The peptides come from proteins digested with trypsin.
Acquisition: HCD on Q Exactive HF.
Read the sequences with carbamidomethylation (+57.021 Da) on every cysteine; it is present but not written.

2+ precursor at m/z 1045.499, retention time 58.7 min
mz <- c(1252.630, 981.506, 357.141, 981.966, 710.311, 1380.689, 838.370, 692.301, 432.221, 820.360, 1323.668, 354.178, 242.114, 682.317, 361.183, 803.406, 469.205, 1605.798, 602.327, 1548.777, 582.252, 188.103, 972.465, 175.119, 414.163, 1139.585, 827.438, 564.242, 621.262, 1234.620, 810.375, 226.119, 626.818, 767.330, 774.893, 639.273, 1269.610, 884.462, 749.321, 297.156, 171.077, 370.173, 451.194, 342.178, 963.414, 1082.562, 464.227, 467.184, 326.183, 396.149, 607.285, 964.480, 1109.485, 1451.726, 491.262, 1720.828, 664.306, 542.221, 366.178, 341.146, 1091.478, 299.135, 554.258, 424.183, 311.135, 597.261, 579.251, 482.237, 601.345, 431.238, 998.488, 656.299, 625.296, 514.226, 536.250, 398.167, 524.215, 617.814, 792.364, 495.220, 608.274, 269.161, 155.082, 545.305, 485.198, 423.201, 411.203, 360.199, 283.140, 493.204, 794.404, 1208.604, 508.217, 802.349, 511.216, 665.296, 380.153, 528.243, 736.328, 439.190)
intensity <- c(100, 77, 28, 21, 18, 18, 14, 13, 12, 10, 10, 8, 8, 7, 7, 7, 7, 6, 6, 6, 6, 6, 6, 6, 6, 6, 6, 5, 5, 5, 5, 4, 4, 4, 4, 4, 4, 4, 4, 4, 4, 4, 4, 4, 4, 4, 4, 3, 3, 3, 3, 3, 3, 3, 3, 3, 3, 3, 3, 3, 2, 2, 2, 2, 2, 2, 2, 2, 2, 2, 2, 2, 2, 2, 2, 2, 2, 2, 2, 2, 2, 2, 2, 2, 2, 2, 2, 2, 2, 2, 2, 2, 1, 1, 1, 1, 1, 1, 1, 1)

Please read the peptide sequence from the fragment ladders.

The precursor appears at m/z 1045.499 with charge 2+; its neutral mass is 2088.983 Da.

y-ion ladder, read starting at the C-terminus, from H2O plus a proton (19.018):
y1 175.119: +156.101 = R
y? 361.183: +186.064 = a mass that would fit W, or A + D, or E + G
y? 432.221: +71.038 = A
y? 545.305: +113.084 = L/I
y? 602.327: +57.022 = G
y? 827.438: +225.111 = a mass that would fit P + Q
y? 884.462: +57.024 = G
y? 981.506: +97.044 = P
y? 1082.562: +101.056 = T
y? 1139.585: +57.023 = G
y? 1323.668: +184.083 = a mass that would fit P + S
y? 1380.689: +57.021 = G
y? 1451.726: +71.037 = A
y? 1548.777: +97.051 = P
y? 1605.798: +57.021 = G
y? 1720.828: +115.030 = D
Subtracting the last y ion from MH+: 369.16 = an unassigned stretch

Start at 1.007 (a proton) and follow the b series from the N-terminus:
b? 242.114: +241.107 = an unassigned stretch
b? 299.135: +57.021 = G
b? 370.173: +71.038 = A
b? 485.198: +115.025 = D
b? 542.221: +57.023 = G
b? 639.273: +97.052 = P
b? 710.311: +71.038 = A
b? 767.330: +57.019 = G
b? 1109.485: +342.155 = an unassigned stretch

Reading, N- to C-terminus: <gap 241.107>GADGPAG<gap 184.083>GTPG<gap 225.111>GLA<gap 186.064>R (unresolved stretches are given as masses). Any L could be I.

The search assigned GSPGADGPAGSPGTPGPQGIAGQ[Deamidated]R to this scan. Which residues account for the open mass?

GSP accounts for the 241.107 gap (calc. 241.106).
SP accounts for the 184.083 gap (calc. 184.085).
PQ accounts for the 225.111 gap (calc. 225.111).
GQ[Deamidated] accounts for the 186.064 gap (calc. 186.064).
Calculated mass 2088.982 Da; observed 2088.983 Da.

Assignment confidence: 95%
Fragment matches: 175.119 = y1, 361.183 = y3, 432.221 = y4, 545.305 = y5, 602.327 = y6, 827.438 = y8, 884.462 = y9, 981.506 = y10, 1082.562 = y11, 1139.585 = y12, 1323.668 = y14, 1380.689 = y15, 1451.726 = y16, 1548.777 = y17, 774.893 = y17(2+), 1605.798 = y18, 803.406 = y18(2+), 1720.828 = y19, 242.114 = b3, 299.135 = b4, 370.173 = b5, 485.198 = b6, 542.221 = b7, 639.273 = b8, 710.311 = b9, 767.330 = b10, 1109.485 = b14, 964.480 = y10-NH3, 794.404 = y18-H2O(2+), 524.215 = b7-H2O, 621.262 = b8-H2O, 692.301 = b9-H2O, 749.321 = b10-H2O, 1091.478 = b14-H2O, 342.178 = a5, 514.226 = a7, 682.317 = a9, 155.082 = int(PG), 226.119 = int(PQ), 283.140 = int(GPQ), 341.146 = int(PGAD), 398.167 = int(PGADG), 495.220 = int(PGADGP)